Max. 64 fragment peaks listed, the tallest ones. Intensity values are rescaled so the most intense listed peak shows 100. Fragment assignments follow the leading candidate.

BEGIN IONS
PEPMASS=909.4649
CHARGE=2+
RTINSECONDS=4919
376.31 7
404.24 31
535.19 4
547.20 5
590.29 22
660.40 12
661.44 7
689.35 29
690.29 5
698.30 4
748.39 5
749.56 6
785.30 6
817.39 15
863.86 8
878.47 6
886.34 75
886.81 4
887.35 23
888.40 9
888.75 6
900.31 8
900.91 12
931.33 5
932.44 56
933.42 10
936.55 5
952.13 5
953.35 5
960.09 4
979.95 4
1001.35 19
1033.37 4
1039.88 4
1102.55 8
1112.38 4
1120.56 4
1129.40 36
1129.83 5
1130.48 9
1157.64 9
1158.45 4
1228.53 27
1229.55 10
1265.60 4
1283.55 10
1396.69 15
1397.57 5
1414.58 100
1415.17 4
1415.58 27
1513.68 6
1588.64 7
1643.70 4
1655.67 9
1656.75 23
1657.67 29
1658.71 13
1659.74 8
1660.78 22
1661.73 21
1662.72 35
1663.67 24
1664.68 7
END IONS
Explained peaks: 535.19: y4; 698.30: y5; 785.30: y6; 886.34: y7; 1001.35: y8; 1129.40: y9; 1228.53: y10; 1414.58: y11; 404.24: b1; 590.29: b2; 689.35: b3; 817.39: b4; 932.44: b5; 1033.37: b6; 1120.56: b7; 1283.55: b8; 1396.69: b9; 1643.70: b11; 1112.38: y9-NH3; 1102.55: b7-H2O; 1265.60: b8-H2O; 376.31: a1; 900.31: precursor-H2O 2+; 690.29: b3 iso1; 933.42: b5 iso1; 1229.55: y10 iso1
ID: [TMTpro]-VWVQDTSYLC[Carbamidomethyl]SR
Est. probability: 0.99
Next best: none
PTMs: a TMTpro tag on the N-terminus and carbamidomethylation on C10 | Chemical formula: C74[13C]7H125N19[15N]2O24S | Calculated monoisotopic mass: 1816.9103 Da | Mass error: +2.7 ppm | Explained intensity: 56% | Neutral mass: 1816.915 Da | Stretches of unproven order: C10-S11

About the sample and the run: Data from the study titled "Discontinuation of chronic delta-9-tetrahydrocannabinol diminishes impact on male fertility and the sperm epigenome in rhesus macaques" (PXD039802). The sample was obtained from Macaca mulatta. Sample conditions: run type: fraction series; material: seminal fluid; mixed conditions: pre-THC, moderate THC, heavy THC and post-discontinuation samples plus pooled reference. Enzymatic digestion was performed using trypsin. The instrument used was Orbitrap Fusion. Fragment tolerance: 0.5 m/z.